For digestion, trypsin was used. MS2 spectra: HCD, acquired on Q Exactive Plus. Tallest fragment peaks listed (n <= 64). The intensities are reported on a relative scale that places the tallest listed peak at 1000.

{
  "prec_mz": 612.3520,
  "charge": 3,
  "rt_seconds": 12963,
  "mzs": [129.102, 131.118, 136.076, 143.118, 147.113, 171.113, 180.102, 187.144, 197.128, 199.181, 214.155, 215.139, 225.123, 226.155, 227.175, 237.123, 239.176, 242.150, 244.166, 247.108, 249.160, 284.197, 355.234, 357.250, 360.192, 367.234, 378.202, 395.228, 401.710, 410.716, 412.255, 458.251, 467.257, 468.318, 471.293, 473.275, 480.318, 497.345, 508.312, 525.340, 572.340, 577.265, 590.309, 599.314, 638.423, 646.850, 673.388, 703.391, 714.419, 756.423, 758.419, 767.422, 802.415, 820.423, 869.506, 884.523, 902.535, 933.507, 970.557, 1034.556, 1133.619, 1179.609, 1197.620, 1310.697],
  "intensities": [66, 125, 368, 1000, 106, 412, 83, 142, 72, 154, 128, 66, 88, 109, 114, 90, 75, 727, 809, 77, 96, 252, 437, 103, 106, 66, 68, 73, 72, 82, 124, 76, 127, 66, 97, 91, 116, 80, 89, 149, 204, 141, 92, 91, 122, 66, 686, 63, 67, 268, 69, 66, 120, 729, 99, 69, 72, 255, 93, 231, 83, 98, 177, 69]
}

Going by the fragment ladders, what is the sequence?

Neutral precursor mass: 1834.034 Da, from m/z 612.3520 at charge 3+.

The y ladder begins at 19.018 (water plus a proton) and is read from the C-terminus:
y1 147.113: +128.095 = K
y2 244.166: +97.053 = P
y3 357.250: +113.084 = L/I
y4 471.293: +114.043 = N
y5 572.340: +101.047 = T
y6 673.388: +101.048 = T
y7 820.423: +147.035 = M(+15.99)
y8 933.507: +113.084 = L/I
y9 1034.556: +101.049 = T
y10 1197.620: +163.064 = Y
y11 1310.697: +113.077 = L/I
Gap from the last y ion to MH+: 524.34 = an unassigned stretch

For the b series, read from the N-terminus and start from a proton (1.007):
b2 171.113: +170.106 = a gap that could be A + V, or G + L/I
b3 284.197: +113.084 = L/I
b4 412.255: +128.058 = Q
b5 525.340: +113.085 = L/I
b6 638.423: +113.083 = L/I
b8 902.535: +264.112 = a gap that could be T + Y

Combined: [170.106]LQLLYTLM(ox)TTNLPK. These steps give only the mass of each gap. Each L may be isoleucine.

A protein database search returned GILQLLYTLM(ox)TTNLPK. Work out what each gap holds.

GI accounts for the 170.106 gap (calc. 170.106).
Whole peptide: calculated 1834.027 Da, measured 1834.034.

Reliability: confident
Peak identities: 129.102 [y1-H2O], 136.076 [immonium Y], 143.118 [a2], 147.113 [y1], 171.113 [b2], 187.144 [internal TL-CO], 197.128 [internal TL-H2O], 199.181 [internal IL-CO], 214.155 [internal LQ-CO], 215.139 [internal TL], 226.155 [y2-H2O], 227.175 [internal IL], 242.150 [internal LQ], 244.166 [y2], 284.197 [b3], 355.234 [internal ILQ], 357.250 [y3], 360.192 [internal LYT-H2O], 378.202 [internal LYT], 395.228 [b4-NH3], 401.710 [y7-H2O++], 410.716 [y7++], 412.255 [b4], 458.251 [y8-H2O++], 467.257 [y8++], 468.318 [internal ILQL], 471.293 [y4], 497.345 [a5], 508.312 [b5-NH3], 525.340 [b5], 572.340 [y5], 590.309 [y10-H2O++], 599.314 [y10++], 638.423 [b6], 646.850 [y11-H2O++], 673.388 [y6], 703.391 [y12-H2O++], 756.423 [y7-CH4SO], 767.422 [y13-H2O++], 802.415 [y7-H2O], 820.423 [y7], 869.506 [y8-CH4SO], 884.523 [b8-H2O], 902.535 [b8], 933.507 [y8], 970.557 [y9-CH4SO], 1034.556 [y9], 1133.619 [y10-CH4SO], 1179.609 [y10-H2O], 1197.620 [y10], 1310.697 [y11]